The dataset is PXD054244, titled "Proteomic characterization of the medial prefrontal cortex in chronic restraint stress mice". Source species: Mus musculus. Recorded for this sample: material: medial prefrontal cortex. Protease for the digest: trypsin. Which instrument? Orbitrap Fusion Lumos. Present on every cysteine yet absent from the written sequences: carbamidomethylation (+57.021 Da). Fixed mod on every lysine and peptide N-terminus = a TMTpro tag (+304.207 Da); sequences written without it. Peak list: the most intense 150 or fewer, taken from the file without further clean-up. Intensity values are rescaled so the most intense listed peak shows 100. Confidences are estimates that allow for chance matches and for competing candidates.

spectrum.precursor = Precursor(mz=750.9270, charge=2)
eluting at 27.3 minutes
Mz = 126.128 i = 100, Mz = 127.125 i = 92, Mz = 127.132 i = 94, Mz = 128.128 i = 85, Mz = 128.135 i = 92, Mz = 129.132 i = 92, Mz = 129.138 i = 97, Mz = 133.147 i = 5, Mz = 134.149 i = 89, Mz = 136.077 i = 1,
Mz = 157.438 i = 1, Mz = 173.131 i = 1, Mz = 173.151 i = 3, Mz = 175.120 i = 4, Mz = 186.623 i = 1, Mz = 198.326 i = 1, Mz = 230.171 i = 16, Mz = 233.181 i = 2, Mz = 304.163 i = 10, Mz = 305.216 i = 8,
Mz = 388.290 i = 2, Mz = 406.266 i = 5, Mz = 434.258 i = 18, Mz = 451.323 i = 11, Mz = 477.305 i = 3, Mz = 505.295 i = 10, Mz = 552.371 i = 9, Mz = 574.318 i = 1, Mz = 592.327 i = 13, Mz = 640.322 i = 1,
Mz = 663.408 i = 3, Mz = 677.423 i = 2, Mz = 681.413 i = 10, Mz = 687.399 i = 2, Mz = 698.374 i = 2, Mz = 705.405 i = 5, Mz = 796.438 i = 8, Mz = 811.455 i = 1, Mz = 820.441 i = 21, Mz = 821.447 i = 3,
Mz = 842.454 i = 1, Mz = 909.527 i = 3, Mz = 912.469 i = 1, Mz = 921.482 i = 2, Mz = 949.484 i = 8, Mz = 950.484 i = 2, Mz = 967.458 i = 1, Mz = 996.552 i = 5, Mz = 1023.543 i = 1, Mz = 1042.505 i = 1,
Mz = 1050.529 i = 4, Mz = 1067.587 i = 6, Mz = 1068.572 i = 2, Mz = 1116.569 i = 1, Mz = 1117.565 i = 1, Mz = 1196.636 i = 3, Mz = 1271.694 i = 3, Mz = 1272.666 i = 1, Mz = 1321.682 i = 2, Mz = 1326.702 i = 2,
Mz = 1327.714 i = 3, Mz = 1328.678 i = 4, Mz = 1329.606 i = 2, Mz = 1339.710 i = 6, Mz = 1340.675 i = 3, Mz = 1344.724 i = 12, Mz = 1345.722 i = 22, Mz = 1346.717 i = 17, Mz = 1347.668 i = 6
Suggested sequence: EASLDETK 0.99
Calculated mass: 1499.8328 Da | Precursor mass error: +4.4 ppm | Share of listed intensity explained: 86% | Cleavages seen: 7 of 7 | Organism: Mus musculus
What each peak is: 126.13: reporter ion | 129.14: reporter ion | 127.13: reporter ion | 127.13: reporter ion | 128.14: reporter ion | 129.13: reporter ion | 134.15: reporter ion | 128.13: reporter ion | 820.44: b5 | 434.26: b1 | 592.33: b3 | 451.32: y1 | 681.41: y3 | 505.30: b2 | 552.37: y2 | 305.22: tag ion | 949.48: b6 | 796.44: y4 | 1067.59: y7 | 996.55: y6 | 705.41: b4 | 406.27: a1 | 133.15: reporter ion | 1050.53: b7 | 477.31: a2 | 909.53: y5 | 821.45: b5+i | 663.41: y3-18 | 687.40: b4-18 | 921.48: a6 | 950.48: b6+i | 574.32: b3-18